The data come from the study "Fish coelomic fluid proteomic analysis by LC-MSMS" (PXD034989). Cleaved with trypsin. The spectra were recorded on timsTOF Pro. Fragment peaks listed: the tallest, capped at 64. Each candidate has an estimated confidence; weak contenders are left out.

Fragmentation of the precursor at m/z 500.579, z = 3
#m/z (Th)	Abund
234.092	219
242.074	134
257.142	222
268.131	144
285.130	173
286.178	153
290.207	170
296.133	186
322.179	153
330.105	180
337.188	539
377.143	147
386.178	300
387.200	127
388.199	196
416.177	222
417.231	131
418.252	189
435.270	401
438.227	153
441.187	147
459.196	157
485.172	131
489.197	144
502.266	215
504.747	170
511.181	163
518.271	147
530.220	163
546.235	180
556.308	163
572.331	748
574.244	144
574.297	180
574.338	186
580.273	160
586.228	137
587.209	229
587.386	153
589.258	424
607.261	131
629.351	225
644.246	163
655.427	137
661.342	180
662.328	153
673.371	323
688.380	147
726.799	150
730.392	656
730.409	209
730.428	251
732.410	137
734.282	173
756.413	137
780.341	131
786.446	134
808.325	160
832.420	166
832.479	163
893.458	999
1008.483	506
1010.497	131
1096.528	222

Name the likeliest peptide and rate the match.
QLYSDYGTHFIR
Match confidence: very high

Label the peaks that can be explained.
{"internal-GTH": 296.133, "y5++": 337.188, "internal-THF": 386.178, "b3-H2O": 387.200, "y3-NH3": 418.252, "y3": 435.270, "y7-H2O++": 438.227, "internal-YGTH": 459.196, "y8++": 504.747, "y4": 572.331, "b5-H2O": 589.258, "b5": 607.261, "y5": 673.371, "y6": 730.392, "y7": 893.458, "y8": 1008.483}